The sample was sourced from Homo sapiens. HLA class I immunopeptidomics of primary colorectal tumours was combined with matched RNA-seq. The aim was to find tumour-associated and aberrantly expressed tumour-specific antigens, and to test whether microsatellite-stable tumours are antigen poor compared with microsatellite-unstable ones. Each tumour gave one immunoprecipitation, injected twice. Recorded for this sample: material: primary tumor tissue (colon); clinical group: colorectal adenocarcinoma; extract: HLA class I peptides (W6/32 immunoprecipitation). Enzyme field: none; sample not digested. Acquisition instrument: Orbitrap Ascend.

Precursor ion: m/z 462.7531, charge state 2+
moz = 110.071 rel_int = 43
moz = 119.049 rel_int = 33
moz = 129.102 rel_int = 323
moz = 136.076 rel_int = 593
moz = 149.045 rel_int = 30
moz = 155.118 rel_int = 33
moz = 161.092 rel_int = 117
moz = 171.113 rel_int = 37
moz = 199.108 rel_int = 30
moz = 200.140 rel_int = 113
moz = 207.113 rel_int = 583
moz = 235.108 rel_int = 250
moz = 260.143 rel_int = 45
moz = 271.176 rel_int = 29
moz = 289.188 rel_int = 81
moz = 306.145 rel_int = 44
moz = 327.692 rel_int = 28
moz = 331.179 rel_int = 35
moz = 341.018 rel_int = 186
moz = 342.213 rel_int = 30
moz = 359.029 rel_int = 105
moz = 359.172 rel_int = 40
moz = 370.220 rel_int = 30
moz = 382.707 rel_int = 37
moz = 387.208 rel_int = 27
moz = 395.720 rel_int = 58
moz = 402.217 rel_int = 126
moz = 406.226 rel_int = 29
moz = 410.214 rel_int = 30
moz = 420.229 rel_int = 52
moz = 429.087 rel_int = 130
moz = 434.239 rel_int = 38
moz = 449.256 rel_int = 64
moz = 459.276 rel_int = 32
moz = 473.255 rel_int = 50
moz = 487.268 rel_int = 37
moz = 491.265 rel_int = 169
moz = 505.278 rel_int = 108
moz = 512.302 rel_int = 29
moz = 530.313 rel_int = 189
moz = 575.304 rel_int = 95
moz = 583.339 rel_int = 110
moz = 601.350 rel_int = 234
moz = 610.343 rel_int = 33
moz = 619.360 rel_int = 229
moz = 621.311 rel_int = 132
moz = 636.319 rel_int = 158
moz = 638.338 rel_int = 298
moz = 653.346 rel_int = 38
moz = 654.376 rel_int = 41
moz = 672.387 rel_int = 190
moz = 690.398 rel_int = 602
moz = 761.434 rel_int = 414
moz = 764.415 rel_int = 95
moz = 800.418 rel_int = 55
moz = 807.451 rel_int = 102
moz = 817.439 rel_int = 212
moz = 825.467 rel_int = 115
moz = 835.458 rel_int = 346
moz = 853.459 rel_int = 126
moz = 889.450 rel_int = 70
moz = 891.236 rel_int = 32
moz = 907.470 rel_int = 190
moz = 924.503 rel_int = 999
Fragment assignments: y2+ at 161.092 | y3+ at 289.188 | y4+ at 420.229 | y5+ at 491.265 | y6+ at 619.360 | y7+ at 690.398 | y8+ at 761.434 | b2+ at 235.108 | b3+ at 306.145 | b4+ at 434.239 | b5+ at 505.278 | b6+ at 636.319 | b7+ at 764.415 | b7++ at 382.707 | b8+ at 835.458 | y3-H2O+ at 271.176 | y4-H2O+ at 402.217 | b5-H2O+ at 487.268 | b8-H2O+ at 817.439 | a2+ at 207.113 | a8+ at 807.451 | prec+ at 924.503 | internal AK at 200.140 | internal MK at 260.143 | internal KAM at 331.179 | internal AAKA at 342.213 | internal KAMK at 459.276 | imm. Y at 136.076
Best match: YAAKAMKAA
Est. probability: 99%
Chemical formula: C41H69N11O11S
Calculated monoisotopic mass: 923.4899 Da
Bond coverage: 8 of 8
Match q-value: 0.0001
Protein: Charged multivesicular body protein 4b (CHMP4B, Q9H444)
Species: Homo sapiens